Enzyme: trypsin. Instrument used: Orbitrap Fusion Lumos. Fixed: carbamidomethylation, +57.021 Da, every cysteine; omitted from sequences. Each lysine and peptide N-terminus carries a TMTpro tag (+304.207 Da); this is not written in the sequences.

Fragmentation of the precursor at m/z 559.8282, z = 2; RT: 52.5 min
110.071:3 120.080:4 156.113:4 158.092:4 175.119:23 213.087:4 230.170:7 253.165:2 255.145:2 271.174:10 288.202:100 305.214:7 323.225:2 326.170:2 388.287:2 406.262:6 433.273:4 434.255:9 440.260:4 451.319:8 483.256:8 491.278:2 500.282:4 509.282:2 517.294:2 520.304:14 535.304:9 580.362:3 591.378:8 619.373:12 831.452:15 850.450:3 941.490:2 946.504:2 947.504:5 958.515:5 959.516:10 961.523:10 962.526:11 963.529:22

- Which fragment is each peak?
  y(1) (175.119); y(2) (288.202); y(4) (500.282); b(1) (406.262); b(2) (520.304); b(3) (619.373); b(5) (831.452); y(1)-17 (158.092); y(2)-17 (271.174); y(4)-17 (483.256); a(3) (591.378); PD internal (213.087); PDI internal (326.170); cleaved tag (305.214)

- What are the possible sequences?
  TNVPDIR
ID confidence: firm

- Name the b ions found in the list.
  b1, b2, b3 and b5.